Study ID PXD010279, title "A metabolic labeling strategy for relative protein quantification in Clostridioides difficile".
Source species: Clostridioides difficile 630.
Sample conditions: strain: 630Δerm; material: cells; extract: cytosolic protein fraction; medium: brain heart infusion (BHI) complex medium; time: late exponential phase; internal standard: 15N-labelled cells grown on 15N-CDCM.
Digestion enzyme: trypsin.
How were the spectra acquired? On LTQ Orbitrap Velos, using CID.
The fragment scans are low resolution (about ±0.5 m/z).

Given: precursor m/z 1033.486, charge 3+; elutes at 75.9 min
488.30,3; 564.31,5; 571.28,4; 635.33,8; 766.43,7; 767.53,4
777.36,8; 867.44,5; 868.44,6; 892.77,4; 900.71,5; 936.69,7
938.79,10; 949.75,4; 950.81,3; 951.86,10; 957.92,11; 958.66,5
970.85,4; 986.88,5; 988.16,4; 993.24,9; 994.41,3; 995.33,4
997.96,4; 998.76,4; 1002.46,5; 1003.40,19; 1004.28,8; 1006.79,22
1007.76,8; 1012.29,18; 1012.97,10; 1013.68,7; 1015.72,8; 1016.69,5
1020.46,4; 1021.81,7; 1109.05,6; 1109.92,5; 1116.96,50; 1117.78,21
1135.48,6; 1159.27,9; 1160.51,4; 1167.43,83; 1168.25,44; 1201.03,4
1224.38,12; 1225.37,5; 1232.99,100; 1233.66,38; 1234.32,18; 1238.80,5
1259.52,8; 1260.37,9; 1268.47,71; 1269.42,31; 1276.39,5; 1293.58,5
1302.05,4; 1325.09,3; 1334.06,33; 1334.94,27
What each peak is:
y6 777.36
y9 +GAD 1020.46
y11 +AM[+15.9949] 1238.80
y17²⁺ 949.75
y18²⁺ +N 1006.79
y20²⁺ +YG 1116.96
y22²⁺ +MT 1232.99
y23²⁺ +A 1268.47
y24²⁺ +M 1334.06
y25³⁺ +M[+15.9949] 938.79
b5 564.31
b6 +A 635.33
b7 +M 766.43
b8 +T 867.44
y9-NH3 1003.40
b9-H2O 1012.29
y10 or y21²⁺ 1167.43
b7 iso1 767.53
y9-NH3 iso1 1004.28
Peptide: DLGM[+15.9949]MAMTYGNVYVAQVAM[+15.9949]GADKNQFIK (fair) / DLGMM[+15.9949]AMTYGNVYVAQVAM[+15.9949]GADKNQFIK (speculative)
Positional isomers that this scan does not fully resolve.
Protein: Pyruvate:ferredoxin oxidoreductase (pfo, Q183B6)
Species: Clostridioides difficile
Observed mass: 3097.436 Da